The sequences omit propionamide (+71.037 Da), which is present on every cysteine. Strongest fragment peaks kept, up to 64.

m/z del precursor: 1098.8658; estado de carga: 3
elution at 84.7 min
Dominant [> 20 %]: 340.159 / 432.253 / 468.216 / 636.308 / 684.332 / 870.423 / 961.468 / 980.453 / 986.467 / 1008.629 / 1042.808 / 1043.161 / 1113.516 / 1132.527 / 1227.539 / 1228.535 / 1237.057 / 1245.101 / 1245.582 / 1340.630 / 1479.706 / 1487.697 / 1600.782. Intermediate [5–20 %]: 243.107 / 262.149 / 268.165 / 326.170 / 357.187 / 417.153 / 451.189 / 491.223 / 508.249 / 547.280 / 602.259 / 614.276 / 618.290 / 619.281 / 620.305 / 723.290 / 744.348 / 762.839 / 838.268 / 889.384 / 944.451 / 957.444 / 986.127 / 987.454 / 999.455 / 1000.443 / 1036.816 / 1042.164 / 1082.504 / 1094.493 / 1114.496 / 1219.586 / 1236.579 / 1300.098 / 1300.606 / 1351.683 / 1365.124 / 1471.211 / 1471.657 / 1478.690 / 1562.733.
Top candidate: AVPAPNQQPEVFCNQIFINNEWHDAVSR (confidence 0.99)
Modifications: only the fixed ones
Precursor error: +2.4 ppm
Bonds covered: 16 of 27
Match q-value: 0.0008
Protein match: Aldehyde dehydrogenase, mitochondrial (ALDH2, P05091)
Residues: 24-51
Species: Homo sapiens
Observed mass: 3293.576 Da
Specificity: one end was not made by the enzyme
Order not shown by the fragments: A1-V2, P5-Q8, P9-V11, F12-Q15, A25-V26, S27-R28
Labelled peaks: 243.11 -> int NQ | 262.15 -> y2 | 268.17 -> b3 | 326.17 -> int PEV | 340.16 -> int PNQ | 417.15 -> int CNQ | 432.25 -> y4 | 468.22 -> int PNQQ | 491.22 -> y8-18(2+) | 508.25 -> int PAPNQ | 547.28 -> y5 | 614.28 -> y10(2+) | 636.31 -> int PAPNQQ | 684.33 -> y6 | 744.35 -> y12(2+) | 870.42 -> y7 | 999.46 -> y8 | 1000.44 -> y16-17(2+) | 1042.16 -> y26(3+) | 1082.50 -> y17(2+) | 1113.52 -> y9 | 1227.54 -> y10 | 1228.54 -> y10 iso1 | 1236.58 -> y20-17(2+) | 1245.10 -> y20(2+) | 1300.10 -> y21-18(2+) | 1300.61 -> y21-17(2+) | 1340.63 -> y11 | 1478.69 -> y24(2+) | 1487.70 -> y12 | 1562.73 -> y26(2+) | 1600.78 -> y13

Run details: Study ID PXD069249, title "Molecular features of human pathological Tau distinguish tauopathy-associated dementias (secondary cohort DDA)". The sample was prepared from Homo sapiens. Brain homogenised, sarkosyl-insoluble fraction isolated, FASP digestion with trypsin, C18 desalting; nanoLC (120 min gradient, C18) on Q Exactive, label-free DDA with HCD. Sample details: material: brain tissue, Brodmann area 39; extract: sarkosyl-insoluble fraction; clinical group: Pick's disease. The digest was prepared with trypsin. Data were collected with HCD fragmentation on Q Exactive HF.